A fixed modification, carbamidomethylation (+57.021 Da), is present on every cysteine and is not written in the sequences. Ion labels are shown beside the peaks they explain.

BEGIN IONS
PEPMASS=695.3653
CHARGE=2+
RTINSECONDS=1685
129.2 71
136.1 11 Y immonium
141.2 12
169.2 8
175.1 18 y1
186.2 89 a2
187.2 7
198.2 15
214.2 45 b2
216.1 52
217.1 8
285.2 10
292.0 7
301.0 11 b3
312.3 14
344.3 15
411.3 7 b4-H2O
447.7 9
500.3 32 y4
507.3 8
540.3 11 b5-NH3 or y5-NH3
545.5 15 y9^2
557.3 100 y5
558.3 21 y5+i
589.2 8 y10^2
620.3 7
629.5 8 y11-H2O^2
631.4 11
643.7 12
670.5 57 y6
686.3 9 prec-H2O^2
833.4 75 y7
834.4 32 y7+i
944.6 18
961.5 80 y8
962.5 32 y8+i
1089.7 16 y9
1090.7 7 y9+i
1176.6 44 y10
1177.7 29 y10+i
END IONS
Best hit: NVSKQYLGPNNR
Est. probability: 99%
Not ruled out: -
Mass error: -0.0 ppm
Explained intensity: 73%
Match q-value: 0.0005
Observed mass: 1388.716 Da

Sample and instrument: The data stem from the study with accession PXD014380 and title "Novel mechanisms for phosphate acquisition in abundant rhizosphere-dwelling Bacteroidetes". Taxonomy: Flavobacterium sp. 316. Conditions of this sample: strain: DSM2064 (UW101); treatment: phosphate replete; dose: 1.4 mM KH2PO4; medium: Minimal A medium with glucose. enzyme=trypsin. Run on Orbitrap Fusion ETD. Fragment m/z values are accurate only to about 0.5.